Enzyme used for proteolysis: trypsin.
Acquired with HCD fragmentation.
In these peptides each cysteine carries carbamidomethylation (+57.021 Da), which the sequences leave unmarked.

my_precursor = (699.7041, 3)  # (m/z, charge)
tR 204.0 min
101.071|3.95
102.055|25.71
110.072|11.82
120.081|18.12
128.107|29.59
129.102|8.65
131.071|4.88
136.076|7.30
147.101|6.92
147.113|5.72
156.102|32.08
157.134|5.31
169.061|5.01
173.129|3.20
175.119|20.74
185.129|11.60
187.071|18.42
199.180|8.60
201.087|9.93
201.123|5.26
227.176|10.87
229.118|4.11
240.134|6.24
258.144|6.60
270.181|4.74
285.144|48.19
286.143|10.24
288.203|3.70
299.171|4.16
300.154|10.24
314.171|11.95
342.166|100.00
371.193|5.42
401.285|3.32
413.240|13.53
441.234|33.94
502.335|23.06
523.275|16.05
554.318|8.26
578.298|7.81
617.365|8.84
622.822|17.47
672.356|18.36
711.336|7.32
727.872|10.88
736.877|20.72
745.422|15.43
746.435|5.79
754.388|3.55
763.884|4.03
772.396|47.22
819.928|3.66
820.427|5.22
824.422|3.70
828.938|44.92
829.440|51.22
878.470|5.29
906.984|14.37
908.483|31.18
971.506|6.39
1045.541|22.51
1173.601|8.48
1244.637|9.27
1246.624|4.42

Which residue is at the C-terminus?
The residue is arginine (R).

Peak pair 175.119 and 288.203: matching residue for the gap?
Spacing 113.084 -> leucine or isoleucine (L/I), residue mass 113.084.

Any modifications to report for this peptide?
Yes, it is modified: acetylation on the N-terminus.

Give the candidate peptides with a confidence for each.
(+42.01)-LEGVLAEVAQHYQDTLIR - 0.99

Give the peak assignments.
Q immonium (101.071), E immonium (102.055), H immonium (110.072), a1 (128.107), Y immonium (136.076), b1 (156.102), LA-28 internal (157.134), EG-18 internal (169.061), y1 (175.119), LA internal (185.129), EG internal (187.071), LI-28 internal (199.180), AE internal (201.087), EV-28 internal (201.123), LI internal (227.176), EV internal (229.118), GVL internal (270.181), b2 (285.144), y2 (288.203), VAQ internal (299.171), AEV internal (300.154), a3 (314.171), b3 (342.166), AEVA internal (371.193), y3 (401.285), a4 (413.240), b4 (441.234), y4 (502.335), y8^2 (523.275), b5 (554.318), y9-18^2 (578.298), y5 (617.365), y10^2 (622.822), y11^2 (672.356), y12-18^2 (727.872), y12^2 (736.877), y6 (745.422), y13-17^2 (763.884), y13^2 (772.396), y14-18^2 (819.928), y14-17^2 (820.427), y14^2 (828.938), y14^2 M+1 (829.440), y15^2 (878.470), y16^2 (906.984), y7 (908.483), y17^2 (971.506), y8 (1045.541), y9 (1173.601), y10 (1244.637)